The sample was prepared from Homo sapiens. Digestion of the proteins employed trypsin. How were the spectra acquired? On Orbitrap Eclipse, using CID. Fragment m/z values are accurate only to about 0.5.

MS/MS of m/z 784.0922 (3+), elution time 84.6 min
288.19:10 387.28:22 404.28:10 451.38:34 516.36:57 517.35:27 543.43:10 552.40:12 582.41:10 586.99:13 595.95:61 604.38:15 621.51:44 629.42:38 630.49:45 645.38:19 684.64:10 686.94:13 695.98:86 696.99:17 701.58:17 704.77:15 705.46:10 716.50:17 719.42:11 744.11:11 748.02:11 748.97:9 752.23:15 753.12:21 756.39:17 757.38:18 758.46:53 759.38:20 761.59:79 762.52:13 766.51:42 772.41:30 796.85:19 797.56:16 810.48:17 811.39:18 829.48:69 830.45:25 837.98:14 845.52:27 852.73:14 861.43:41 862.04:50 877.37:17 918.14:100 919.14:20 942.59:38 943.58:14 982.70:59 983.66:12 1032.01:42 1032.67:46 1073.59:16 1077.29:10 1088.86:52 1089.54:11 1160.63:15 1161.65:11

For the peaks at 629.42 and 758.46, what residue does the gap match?
The residue matching the gap of 129.04 is glutamate (E), residue mass 129.04.

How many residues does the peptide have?
A total of 19 residues.

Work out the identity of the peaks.
y2 = 288.19 | y3 = 387.28 | y4 = 516.36 | y5 = 629.42 | y6 = 758.46 | y7 = 829.48 | y8 = 942.59 | y9 = 1073.59 | y10 = 1160.63 | b1 = 404.28 | b3 = 645.38 | b4 = 716.50 | b5 = 845.52 | b9(2+) = 595.95 | b12(2+) = 761.59 | b13(2+) = 796.85 | b14(2+) = 861.43 | b15(2+) = 918.14 | b16(2+) = 982.70 | b17(2+) = 1032.01 | b18(2+) = 1088.86 | b9-H2O(2+) = 586.99 | b10-H2O(2+) = 630.49 | b11-H2O(2+) = 695.98 | y6 M+1 = 759.38 | y7 M+1 = 830.45 | y8 M+1 = 943.58 | y10 M+1 = 1161.65

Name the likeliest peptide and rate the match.
(+304.21)-VIQAEGSNSSMLAEIEVLR - 99%

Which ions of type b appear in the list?
b1, b3, b4, b5, b9, b12, b13, b14, b15, b16, b17 and b18.